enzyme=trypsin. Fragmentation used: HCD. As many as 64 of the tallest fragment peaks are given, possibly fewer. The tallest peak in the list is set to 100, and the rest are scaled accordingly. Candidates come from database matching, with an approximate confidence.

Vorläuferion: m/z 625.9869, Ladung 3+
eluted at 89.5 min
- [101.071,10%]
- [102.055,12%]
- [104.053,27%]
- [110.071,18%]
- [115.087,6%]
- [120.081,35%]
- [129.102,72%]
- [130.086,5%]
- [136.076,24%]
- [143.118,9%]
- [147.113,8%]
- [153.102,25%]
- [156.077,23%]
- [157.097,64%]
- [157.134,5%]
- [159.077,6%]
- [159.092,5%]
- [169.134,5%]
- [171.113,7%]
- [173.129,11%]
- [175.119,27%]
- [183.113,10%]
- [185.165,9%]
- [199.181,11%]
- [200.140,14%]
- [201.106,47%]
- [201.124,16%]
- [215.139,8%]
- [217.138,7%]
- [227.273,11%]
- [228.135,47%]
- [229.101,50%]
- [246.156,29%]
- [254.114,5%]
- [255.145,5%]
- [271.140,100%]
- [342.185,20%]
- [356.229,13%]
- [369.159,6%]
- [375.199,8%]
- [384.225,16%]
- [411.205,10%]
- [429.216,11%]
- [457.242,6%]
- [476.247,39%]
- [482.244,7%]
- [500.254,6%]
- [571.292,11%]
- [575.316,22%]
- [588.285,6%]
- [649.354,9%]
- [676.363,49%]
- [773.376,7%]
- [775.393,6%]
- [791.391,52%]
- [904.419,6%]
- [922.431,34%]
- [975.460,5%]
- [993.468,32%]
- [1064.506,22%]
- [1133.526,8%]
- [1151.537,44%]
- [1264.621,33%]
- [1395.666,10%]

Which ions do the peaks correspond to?
y1 175.119 | y2 246.156 | y3 375.199 | y4 476.247 | y5 575.316 | y6 676.363 | y7 791.391 | y8 922.431 | y9 993.468 | y10 1064.506 | y11 1151.537 | y12 1264.621 | y13 1395.666 | b1 157.097 | b2 271.140 | b3 384.225 | y7-H2O 773.376 | y8-H2O 904.419 | y9-H2O 975.460 | y11-H2O 1133.526 | b2-NH3 254.114 | a1 129.102 | a3 356.229 | int(SA) 159.077 | int(LS-CO) 173.129 | int(LS-H2O) 183.113 | int(NI-CO) 200.140 | int(PM-CO) 201.106 | int(LS) 201.124 | int(NI) 228.135 | int(PM) 229.101 | int(IPM) 342.185 | int(PMLS) 429.216 | int(PMLSA) 500.254 | int(PMLSAA) 571.292 | immonium E 102.055 | immonium M 104.053

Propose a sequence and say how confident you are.
[Carbamyl]-LNIPMLSAAMDTVTEAR (0.85)

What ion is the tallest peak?
The identity of the m/z 271.140 peak is b2: the first 2 residues (LN), charge 1+.

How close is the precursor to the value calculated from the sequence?
Expected m/z 625.9816; deviation +8.4 ppm.

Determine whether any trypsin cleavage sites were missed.
Zero.